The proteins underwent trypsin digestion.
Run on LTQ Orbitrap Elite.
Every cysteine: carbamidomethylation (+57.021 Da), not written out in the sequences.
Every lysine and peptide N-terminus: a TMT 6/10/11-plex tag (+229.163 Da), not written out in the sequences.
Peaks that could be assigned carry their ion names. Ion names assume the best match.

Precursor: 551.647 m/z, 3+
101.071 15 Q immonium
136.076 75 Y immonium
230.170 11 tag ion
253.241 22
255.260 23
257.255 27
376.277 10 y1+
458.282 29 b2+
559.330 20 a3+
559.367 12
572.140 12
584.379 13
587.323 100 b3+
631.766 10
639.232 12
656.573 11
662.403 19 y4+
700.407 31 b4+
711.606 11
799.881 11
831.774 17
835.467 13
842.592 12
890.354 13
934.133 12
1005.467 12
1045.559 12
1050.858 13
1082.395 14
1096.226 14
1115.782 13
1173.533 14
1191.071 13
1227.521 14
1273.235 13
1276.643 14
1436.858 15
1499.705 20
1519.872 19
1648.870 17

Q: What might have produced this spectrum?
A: LDEIYQGQTK
Est. probability: 98%
Other candidates: none

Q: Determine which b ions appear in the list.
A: b2, b3 and b4.

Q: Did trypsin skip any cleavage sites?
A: Zero.

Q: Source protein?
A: Large ribosomal subunit protein uL18 (MGAL_10B016514, A0A8B6GGN9), residues 115 to 124.

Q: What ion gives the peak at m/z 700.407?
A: m/z 700.407 is identified as b4+, representing the first 4 residues (LDEI), charge 1+.